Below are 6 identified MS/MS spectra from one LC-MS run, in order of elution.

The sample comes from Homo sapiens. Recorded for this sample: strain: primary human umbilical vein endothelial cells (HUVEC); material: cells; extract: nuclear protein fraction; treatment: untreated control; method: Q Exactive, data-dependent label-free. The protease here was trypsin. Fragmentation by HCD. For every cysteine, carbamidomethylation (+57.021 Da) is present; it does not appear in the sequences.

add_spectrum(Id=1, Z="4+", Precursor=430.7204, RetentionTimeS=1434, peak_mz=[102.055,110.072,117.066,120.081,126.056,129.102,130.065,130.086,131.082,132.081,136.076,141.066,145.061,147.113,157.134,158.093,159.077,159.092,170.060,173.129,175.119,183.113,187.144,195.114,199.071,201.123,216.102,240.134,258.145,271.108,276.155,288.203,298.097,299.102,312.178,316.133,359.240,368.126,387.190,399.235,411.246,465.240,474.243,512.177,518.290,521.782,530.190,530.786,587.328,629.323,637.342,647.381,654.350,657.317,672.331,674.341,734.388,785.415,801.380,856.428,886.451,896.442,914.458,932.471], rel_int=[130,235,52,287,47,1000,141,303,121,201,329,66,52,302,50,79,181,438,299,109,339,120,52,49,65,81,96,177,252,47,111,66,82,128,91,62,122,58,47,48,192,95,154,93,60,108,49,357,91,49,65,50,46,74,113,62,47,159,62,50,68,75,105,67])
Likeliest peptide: WESGSLLEREEKEK
Certainty: highly likely
Elemental formula: C74H118N20O27
From protein: Transcription elongation regulator 1 (TCERG1, O14776)
Location: 931-944
Precursor neutral mass: 1718.852 Da
Order taken from the database: W1-E2, S3-S5, E8-K12
Peaks accounted for:
- y1, 147.113
- y2, 276.155
- y7^2+, 474.243
- y8^2+, 530.786
- y9^2+, 587.328
- b2, 316.133
- y1-H2O, 129.102
- y1-NH3, 130.086
- y2-H2O, 258.145
- y7-H2O^2+, 465.240
- y8-H2O^2+, 521.782
- EEK internal, 387.190
- LER internal, 399.235
- Imm-E, 102.055
- Imm-W, 159.092

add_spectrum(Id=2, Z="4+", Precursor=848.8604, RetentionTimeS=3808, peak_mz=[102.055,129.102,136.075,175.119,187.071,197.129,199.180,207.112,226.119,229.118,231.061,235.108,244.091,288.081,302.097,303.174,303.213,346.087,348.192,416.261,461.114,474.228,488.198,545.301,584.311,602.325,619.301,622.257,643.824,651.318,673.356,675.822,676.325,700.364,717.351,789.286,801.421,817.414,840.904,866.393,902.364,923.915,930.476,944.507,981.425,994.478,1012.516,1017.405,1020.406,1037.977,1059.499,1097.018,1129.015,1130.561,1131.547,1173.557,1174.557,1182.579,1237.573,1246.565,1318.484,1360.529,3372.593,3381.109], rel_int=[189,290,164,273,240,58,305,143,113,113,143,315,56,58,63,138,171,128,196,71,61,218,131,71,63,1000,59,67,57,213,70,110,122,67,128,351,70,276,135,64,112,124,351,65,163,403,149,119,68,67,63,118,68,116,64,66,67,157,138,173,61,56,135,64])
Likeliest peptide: KEDDDGEIDDGEIDDDDLEEGEVKDPSDRK
Certainty: highly likely
Elemental formula: C135H210N36O66
From protein: Zinc finger CCCH domain-containing protein 18 (ZC3H18, Q86VM9)
Location: 188-217
Precursor neutral mass: 3391.412 Da
Order taken from the database: K1-D4, D5-E7, D10-E12, D16-E20, G21-E22, V23-K24, P26-D28, R29-K30
Peaks accounted for:
- y2, 303.213
- y5, 602.325
- y6, 717.351
- y8, 944.507
- y10, 1130.561
- y15^2+, 866.393
- y16^2+, 923.915
- y17^2+, 981.425
- y18^2+, 1037.977
- b4, 488.198
- b7, 789.286
- b8, 902.364
- b9, 1017.405
- b12, 1318.484
- y1-H2O, 129.102
- y5-H2O, 584.311
- DDG internal, 288.081
- DGE internal, 302.097
- DDD internal, 346.087
- DDDD internal, 461.114
- Imm-E, 102.055

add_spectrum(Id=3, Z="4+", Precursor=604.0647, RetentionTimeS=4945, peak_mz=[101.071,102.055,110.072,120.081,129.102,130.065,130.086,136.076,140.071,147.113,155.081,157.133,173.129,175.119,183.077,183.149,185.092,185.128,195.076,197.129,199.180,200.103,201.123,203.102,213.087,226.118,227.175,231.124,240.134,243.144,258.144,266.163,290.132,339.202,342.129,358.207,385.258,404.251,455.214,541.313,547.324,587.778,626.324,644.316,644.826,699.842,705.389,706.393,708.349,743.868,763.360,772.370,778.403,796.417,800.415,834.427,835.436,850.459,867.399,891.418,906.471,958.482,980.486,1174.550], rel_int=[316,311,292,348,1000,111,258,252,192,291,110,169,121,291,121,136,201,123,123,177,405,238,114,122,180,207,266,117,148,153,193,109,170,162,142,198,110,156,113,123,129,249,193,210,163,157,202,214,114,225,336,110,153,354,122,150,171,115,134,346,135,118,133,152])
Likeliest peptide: ETELNKVIAQLSECEKHKEK
Certainty: highly likely
Elemental formula: C102H173N29O36S
From protein: DNA repair protein RAD50 (RAD50, Q92878)
Location: 977-996
Precursor neutral mass: 2412.230 Da
Order taken from the database: E1-V7, S12-E13, C14-K16, K18-E19
Peaks accounted for:
- y1, 147.113
- y3, 404.251
- y4, 541.313
- y7, 958.482
- y9, 1174.550
- y9^2+, 587.778
- y10^2+, 644.316
- y11^2+, 708.349
- y12^2+, 743.868
- y13^2+, 800.415
- y1-H2O, 129.102
- y1-NH3, 130.086
- y2-H2O, 258.144
- y11-NH3^2+, 699.842
- b2-H2O, 213.087
- b3-H2O, 342.129
- b4-H2O, 455.214
- b7-H2O, 796.417
- a1, 102.055
- a2, 203.102
- Imm-Q, 101.071
- Imm-H, 110.072

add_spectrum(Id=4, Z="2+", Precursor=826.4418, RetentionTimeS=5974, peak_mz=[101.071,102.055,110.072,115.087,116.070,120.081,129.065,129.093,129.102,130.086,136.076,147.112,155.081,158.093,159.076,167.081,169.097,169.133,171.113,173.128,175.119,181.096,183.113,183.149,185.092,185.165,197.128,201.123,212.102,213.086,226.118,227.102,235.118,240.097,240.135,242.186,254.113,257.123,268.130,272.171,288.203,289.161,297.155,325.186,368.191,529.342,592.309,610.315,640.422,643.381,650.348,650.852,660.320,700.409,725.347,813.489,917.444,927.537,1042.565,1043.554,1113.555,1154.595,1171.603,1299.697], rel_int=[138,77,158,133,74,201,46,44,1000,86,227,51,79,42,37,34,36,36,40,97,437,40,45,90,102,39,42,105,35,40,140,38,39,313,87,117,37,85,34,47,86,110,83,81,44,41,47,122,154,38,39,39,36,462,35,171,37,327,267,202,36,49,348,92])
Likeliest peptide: (pyro)-QQIKEDNIGNQLLR
Certainty: almost certain
Elemental formula: C70H118N22O24
From protein: NF-kappa-B-repressing factor (NKRF, O15226)
Location: 547-560
Precursor neutral mass: 1650.869 Da
Order taken from the database: Q1-Q2, Q11-L12
Peaks accounted for:
- y1, 175.119
- y2, 288.203
- y4, 529.342
- y5, 643.381
- y6, 700.409
- y7, 813.489
- y8, 927.537
- y9, 1042.565
- y10, 1171.603
- y11, 1299.697
- y11^2+, 650.348
- b2, 240.097
- b5, 610.315
- b6, 725.347
- y1-NH3, 158.093
- y10-NH3, 1154.595
- b5-H2O, 592.309
- a2, 212.102
- a3, 325.186
- IG internal, 171.113
- IK internal, 242.186
- Imm-Q, 101.071
- Imm-E, 102.055
- y11^2+ 13C, 650.852

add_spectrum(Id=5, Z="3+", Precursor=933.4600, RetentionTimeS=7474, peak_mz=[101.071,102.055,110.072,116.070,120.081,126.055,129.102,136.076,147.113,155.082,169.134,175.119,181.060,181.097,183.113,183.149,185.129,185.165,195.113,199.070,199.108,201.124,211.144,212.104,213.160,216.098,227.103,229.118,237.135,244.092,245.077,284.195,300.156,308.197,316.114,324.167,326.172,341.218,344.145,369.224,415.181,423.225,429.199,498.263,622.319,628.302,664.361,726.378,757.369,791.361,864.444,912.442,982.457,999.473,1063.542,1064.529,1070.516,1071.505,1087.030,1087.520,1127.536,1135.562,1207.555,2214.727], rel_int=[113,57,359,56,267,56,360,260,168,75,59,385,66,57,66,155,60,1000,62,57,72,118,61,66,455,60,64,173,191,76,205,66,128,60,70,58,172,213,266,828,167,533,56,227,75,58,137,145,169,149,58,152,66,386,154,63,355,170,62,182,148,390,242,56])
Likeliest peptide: IVEDAPPIDLQAEAQHASGEVEEPPR as its M+1 isotope
Certainty: highly likely
Elemental formula: C120H189N33O44
From protein: DNA-directed RNA polymerase II subunit RPB2 (POLR2B, P30876)
Location: 58-83
Precursor neutral mass: 2797.358 Da (M+1 peak)
Order taken from the database: I1-V2, E3-A5, P7-H16, G19-E20, V21-E22
Peaks accounted for:
- y1, 175.119
- y3, 369.224
- y4, 498.263
- y6, 726.378
- y8, 912.442
- y9, 999.473
- y10, 1070.516
- y20^2+, 1087.030
- y21^2+, 1135.562
- b2, 213.160
- y9-NH3, 982.457
- a2, 185.165
- PI-CO internal, 183.149
- PP internal, 195.113
- EP-CO internal, 199.108
- VE-CO internal, 201.124
- PI internal, 211.144
- ASG internal, 216.098
- EP internal, 227.103
- VE internal, 229.118
- ED internal, 245.077
- PPI internal, 308.197
- EDA internal, 316.114
- PID internal, 326.172
- VED internal, 344.145
- VEDA internal, 415.181
- PPID internal, 423.225
- Imm-Q, 101.071
- Imm-E, 102.055
- Imm-H, 110.072

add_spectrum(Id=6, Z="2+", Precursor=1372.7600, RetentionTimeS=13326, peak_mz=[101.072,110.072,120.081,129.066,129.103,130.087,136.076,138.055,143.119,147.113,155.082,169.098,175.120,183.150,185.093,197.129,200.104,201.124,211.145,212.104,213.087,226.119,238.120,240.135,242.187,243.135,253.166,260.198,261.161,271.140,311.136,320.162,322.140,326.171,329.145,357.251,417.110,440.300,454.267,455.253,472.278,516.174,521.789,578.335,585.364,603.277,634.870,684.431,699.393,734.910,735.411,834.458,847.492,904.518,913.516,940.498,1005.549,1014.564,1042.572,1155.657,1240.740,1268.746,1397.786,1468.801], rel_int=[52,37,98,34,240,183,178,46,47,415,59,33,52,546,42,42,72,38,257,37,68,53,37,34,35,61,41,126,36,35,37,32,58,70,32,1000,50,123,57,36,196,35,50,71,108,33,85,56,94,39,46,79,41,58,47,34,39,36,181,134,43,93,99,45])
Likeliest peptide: GIIRPGTAFELLEAQAATGYVIDPIK as its M+1 isotope
Certainty: highly likely
Elemental formula: C126H203N31O37
From protein: Plectin (PLEC, Q15149)
Location: 4093-4118
Precursor neutral mass: 2743.505 Da (M+1 peak)
Order taken from the database: G1-R4, P5-E10, Q15-A16, A17-T18
Peaks accounted for:
- y1, 147.113
- y2, 260.198
- y3, 357.251
- y4, 472.278
- y5, 585.364
- y6, 684.431
- y7, 847.492
- y8, 904.518
- b4, 440.300
- b10, 1042.572
- b11, 1155.657
- b12, 1268.746
- b13, 1397.786
- b13^2+, 699.393
- b14^2+, 734.910
- b16^2+, 834.458
- y1-H2O, 129.103
- y1-NH3, 130.087
- y2-H2O, 242.187
- y4-H2O, 454.267
- y4-NH3, 455.253
- b19-NH3^2+, 940.498
- a2, 143.119
- a12, 1240.740
- PG internal, 155.082
- PI-CO internal, 183.150
- DP-CO internal, 185.093
- AQ internal, 200.104
- PI internal, 211.145
- DP internal, 213.087
- EL internal, 243.135
- AQA internal, 271.140
- EAQ-H2O internal, 311.136
- TAF internal, 320.162
- TGY internal, 322.140
- IDP internal, 326.171
- EAQ internal, 329.145
- PGTAFE internal, 603.277
- Imm-Q, 101.072
- Imm-F, 120.081
- Imm-Y, 136.076
- b14^2+ 13C, 735.411